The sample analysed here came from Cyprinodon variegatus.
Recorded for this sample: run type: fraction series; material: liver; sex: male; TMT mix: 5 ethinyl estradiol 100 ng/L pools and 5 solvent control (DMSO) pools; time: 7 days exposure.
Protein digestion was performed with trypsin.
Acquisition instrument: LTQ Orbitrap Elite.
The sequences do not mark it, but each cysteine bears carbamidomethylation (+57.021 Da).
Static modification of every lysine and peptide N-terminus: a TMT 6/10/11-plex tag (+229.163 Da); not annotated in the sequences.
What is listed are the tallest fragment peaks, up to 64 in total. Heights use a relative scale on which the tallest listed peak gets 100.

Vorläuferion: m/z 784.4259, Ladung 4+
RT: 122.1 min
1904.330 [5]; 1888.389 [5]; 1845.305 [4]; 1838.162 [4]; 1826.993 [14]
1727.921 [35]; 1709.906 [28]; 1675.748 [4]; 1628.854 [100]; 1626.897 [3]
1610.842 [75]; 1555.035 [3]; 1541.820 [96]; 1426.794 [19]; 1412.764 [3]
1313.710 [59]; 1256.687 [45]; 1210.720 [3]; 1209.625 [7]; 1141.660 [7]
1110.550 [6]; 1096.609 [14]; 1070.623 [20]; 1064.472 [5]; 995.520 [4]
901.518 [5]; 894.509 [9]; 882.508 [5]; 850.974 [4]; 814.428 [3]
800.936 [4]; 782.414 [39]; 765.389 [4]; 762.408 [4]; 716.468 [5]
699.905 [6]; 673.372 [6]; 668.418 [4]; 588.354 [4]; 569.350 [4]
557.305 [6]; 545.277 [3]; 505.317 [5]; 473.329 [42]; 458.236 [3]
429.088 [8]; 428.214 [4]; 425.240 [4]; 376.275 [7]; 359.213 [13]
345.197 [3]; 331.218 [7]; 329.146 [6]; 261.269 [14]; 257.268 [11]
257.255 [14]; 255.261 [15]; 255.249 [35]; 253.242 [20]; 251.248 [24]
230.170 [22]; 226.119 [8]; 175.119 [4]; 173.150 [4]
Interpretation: EKPQEADGIDSVVVVDNVPQVGPER
Confidence: 0.99
Elemental formula: C130[13C]8H226N34[15N]2O46
Precursor error: +2.7 ppm
Intensity explained: 67%
Protein match: Eukaryotic translation initiation factor 3 subunit B (EIF3B, A0A3Q2FXZ0)
Protein's organism: Cyprinodon variegatus
Precursor neutral mass: 3133.674 Da
Labelled peaks: b11 = 1628.854, b10 = 1541.820, b11-H2O = 1610.842, b8 = 1313.710, b7 = 1256.687, y7 = 782.414, b12 = 1727.921, b12-H2O = 1709.906, cleaved tag = 230.170, b5 = 1070.623, b9 = 1426.794, b13 = 1826.993, b1 = 359.213, int(PQ) = 226.119, y11 = 1209.625, b6 = 1141.660, a1 = 331.218, int(QEA) = 329.146, y5 = 557.305, y10 = 1110.550, b2 = 716.468, y1 = 175.119, y9 = 995.520, y7-NH3 = 765.389, b10-H2O 2+ = 762.408, int(VVDN) = 428.214, y4 = 458.236